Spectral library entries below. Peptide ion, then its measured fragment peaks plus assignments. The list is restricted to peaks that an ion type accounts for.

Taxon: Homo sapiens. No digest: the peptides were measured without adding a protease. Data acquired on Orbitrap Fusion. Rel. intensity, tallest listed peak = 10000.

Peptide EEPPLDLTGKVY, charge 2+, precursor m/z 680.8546
136.076,898 immonium Y
182.081,2245 y1
231.098,2446 a2
241.082,541 b2-H2O
259.093,2066 b2
281.150,2132 y2
287.173,407 internal TGK
308.198,428 internal PPL
326.172,1523 internal PLD
338.135,443 b3-H2O
423.225,4350 internal PPLD
439.255,391 internal PLDL
503.284,1156 y9++
536.309,1854 internal PPLDL
549.298,379 y5-H2O
551.811,10000 y10++
567.312,3278 y5
637.356,3706 internal PPLDLT
795.427,880 y7
1005.559,3291 y9
1102.618,4899 y10
Probability correct: 99%

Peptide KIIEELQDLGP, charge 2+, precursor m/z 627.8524
116.071,7524 y1
173.092,10000 y2
215.140,410 internal IE-CO
231.098,438 internal EE-CO
242.150,425 internal LQ
243.134,578 internal IE
244.094,799 internal QD
259.093,303 internal EE
327.277,296 a3
355.271,919 b3
357.178,912 internal LQD
371.193,178 internal ELQ
372.177,1089 internal IEE
466.303,348 b4-H2O
484.315,682 b4
485.264,681 b8++
595.352,284 b5-H2O
613.364,1523 b5
698.448,842 a6
708.433,216 b6-H2O
726.445,1815 b6
854.502,1163 b7
941.532,217 a8
951.518,845 b8-H2O
969.527,8081 b8
1054.616,316 a9
1082.613,1519 b9
1139.636,1064 b10
Probability correct: 99%

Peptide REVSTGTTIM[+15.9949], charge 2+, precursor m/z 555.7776
166.053,7461 y1
215.139,677 y2-CH4SO
279.137,1875 y2
286.151,223 b2
306.659,120 b6-H2O++
385.221,306 b3
407.708,741 b8-H2O++
472.253,390 b4
523.779,297 p-CH4SO++
573.302,583 b5
630.321,1609 b6
703.372,1283 a7
713.359,2184 b7-H2O
731.370,1559 b7
804.422,5869 a8
814.405,6626 b8-H2O
832.416,8042 b8
917.505,10000 a9
927.490,275 b9-H2O
945.501,3870 b9
Probability correct: 99%